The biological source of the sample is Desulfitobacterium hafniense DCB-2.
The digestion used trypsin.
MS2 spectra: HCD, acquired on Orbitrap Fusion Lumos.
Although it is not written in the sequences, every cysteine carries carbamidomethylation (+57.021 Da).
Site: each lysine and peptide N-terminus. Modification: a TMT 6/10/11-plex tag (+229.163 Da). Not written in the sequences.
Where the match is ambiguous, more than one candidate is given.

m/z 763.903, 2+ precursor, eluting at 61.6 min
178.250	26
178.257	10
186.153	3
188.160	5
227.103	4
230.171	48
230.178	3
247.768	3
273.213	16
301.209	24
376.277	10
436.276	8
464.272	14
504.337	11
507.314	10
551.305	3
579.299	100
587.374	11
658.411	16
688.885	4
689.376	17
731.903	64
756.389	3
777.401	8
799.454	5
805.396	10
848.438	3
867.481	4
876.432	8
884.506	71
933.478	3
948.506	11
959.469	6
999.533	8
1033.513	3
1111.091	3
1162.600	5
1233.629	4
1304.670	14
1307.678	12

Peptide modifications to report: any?
Yes. To report: oxidation on M7.

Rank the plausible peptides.
AYDPEAM(+15.99)QK
ID confidence: confident

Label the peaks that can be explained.
376.28 → y(1)+
504.34 → y(2)+
948.51 → y(6)+
301.21 → b(1)+
464.27 → b(2)+
579.30 → b(3)+
805.40 → b(5)+
876.43 → b(6)+
587.37 → y(3)-CH4SO+
658.41 → y(4)-CH4SO+
884.51 → y(6)-CH4SO+
999.53 → y(7)-CH4SO+
1162.60 → y(8)-CH4SO+
959.47 → b(7)-CH4SO+
273.21 → a(1)+
436.28 → a(2)+
551.31 → a(3)+
777.40 → a(5)+
848.44 → a(6)+
731.90 → parent-CH4SO++
230.17 → intact tag

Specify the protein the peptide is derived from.
Nuclease SbcCD subunit C (Dhaf_0760, B8FW38), residues 650 to 658.